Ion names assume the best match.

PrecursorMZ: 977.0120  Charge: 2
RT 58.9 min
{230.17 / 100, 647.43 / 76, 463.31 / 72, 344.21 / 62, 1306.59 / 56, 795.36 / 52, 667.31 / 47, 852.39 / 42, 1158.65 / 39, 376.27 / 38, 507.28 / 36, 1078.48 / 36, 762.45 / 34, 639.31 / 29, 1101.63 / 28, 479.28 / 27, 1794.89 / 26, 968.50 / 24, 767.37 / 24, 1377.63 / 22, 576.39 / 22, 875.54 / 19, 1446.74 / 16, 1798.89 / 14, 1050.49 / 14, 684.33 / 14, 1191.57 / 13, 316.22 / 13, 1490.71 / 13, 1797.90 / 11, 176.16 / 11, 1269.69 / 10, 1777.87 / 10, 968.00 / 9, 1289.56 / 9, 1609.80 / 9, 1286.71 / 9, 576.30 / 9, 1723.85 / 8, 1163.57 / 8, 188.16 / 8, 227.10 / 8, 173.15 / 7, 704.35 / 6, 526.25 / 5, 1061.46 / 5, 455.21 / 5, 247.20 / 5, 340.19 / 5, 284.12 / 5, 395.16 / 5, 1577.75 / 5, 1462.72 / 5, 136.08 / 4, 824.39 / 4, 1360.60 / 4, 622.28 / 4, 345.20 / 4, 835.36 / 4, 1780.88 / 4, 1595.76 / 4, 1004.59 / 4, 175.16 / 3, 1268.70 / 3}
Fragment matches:
m/z 376.27: y1 +K(tmt)
m/z 463.31: y2 +S
m/z 576.39: y3 +I
m/z 647.43: y4 +A
m/z 762.45: y5 +D
m/z 875.54: y6 +I
m/z 1004.59: y7 +E
m/z 1101.63: y8 +P
m/z 1158.65: y9 +G
m/z 1286.71: y10 +Q
m/z 1446.74: y11 +C(cam)
m/z 1609.80: y12 +Y
m/z 344.21: b1 +(tmt)-N
m/z 507.28: b2 +Y
m/z 667.31: b3 +C(cam)
m/z 795.36: b4 +Q
m/z 852.39: b5 +G
m/z 1078.48: b7 +PE
m/z 1191.57: b8 +I
m/z 1306.59: b9 +D
m/z 1377.63: b10 +A
m/z 1490.71: b11 +I
m/z 1577.75: b12 +S
m/z 1268.70: y10-18
m/z 1269.69: y10-17
m/z 835.36: b5-17
m/z 1061.46: b7-17
m/z 1289.56: b9-17
m/z 1360.60: b10-17
m/z 316.22: a1
m/z 479.28: a2
m/z 639.31: a3
m/z 767.37: a4
m/z 824.39: a5
m/z 1050.49: a7
m/z 1163.57: a8
m/z 1462.72: a11
m/z 968.00: parent-18^2+
m/z 968.50: parent-17^2+
m/z 227.10: PE internal
m/z 284.12: GPE internal
m/z 340.19: PEI internal
m/z 455.21: PEID internal
m/z 526.25: PEIDA internal
m/z 136.08: Y immonium
m/z 230.17: cleaved tag
Top hit: (tmt)-NYC(cam)QGPEIDAISK(tmt) (confidence 0.99)
Calculated mass: 1952.0079 Da | Error: +0.8 ppm | Intensity explained: 88% | Order not fixed by the main ion series: none

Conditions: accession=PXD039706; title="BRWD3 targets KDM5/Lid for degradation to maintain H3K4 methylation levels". Origin (species): Drosophila melanogaster. The sample: material: embryos; time: 18-24 h after egg laying; extract: anti-HA immunoprecipitation; mixed conditions: BRWD3-HA IP and Oregon-R control IP, 3 replicates each. The sample was digested using trypsin. Spectra from Orbitrap Fusion, fragmentation method HCD.